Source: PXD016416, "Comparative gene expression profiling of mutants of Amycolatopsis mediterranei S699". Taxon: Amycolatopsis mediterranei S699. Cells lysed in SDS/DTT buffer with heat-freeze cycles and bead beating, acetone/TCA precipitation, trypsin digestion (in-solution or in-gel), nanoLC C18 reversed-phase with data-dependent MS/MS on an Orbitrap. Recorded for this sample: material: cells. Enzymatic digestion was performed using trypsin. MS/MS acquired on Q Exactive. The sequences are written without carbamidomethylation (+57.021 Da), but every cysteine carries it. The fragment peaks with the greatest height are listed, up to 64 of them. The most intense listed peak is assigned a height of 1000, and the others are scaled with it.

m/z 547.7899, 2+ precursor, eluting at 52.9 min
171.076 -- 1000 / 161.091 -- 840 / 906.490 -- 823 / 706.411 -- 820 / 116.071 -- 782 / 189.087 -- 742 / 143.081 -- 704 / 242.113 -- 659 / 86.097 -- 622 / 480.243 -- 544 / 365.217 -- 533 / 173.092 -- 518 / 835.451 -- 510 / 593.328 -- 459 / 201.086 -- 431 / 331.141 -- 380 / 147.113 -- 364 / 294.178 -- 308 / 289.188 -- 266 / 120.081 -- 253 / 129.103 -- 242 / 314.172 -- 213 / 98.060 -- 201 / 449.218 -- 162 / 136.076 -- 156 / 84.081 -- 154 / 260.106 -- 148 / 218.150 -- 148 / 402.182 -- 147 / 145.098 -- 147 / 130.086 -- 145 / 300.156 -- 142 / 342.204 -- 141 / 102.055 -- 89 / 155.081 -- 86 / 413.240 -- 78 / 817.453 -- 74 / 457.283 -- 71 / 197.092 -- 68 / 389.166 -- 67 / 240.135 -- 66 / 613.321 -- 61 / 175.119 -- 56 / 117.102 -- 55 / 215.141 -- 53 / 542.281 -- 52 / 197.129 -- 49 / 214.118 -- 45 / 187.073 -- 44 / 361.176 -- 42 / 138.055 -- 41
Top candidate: STAELIDAFK - secure
Chemical formula: C49H79N11O17 | Calculated monoisotopic mass: 1093.5655 Da | Error: -0.3 ppm | Matched intensity: 74% | Cleavages seen: 8 of 9 | Protein: Large ribosomal subunit protein bL12 (rplL, A0A9R0NR79) | Location: 5-14 | Species: Amycolatopsis mediterranei | Termini: one end was not made by the enzyme | Order not fixed by the main ion series: S1-T2
Interpreted peaks: y1 +K (147.113), y2 +F (294.178), y3 +A (365.217), y4 +D (480.243), y5 +I (593.328), y6 +L (706.411), y7 +E (835.451), y8 +A (906.490), b2 +ST (189.087), b4 +AE (389.166), y1-18 (129.103), y1-17 (130.086), b2-18 (171.076), b3-18 (242.113), a2 (161.091), TA-28 internal (145.098), TA-18 internal (155.081), TA internal (173.092), DA internal (187.073), AE internal (201.086), IDA internal (300.156), AEL internal (314.172), LID internal (342.204), LIDA internal (413.240), immonium K-17 (84.081), immonium L/I (86.097), immonium E (102.055), immonium F (120.081)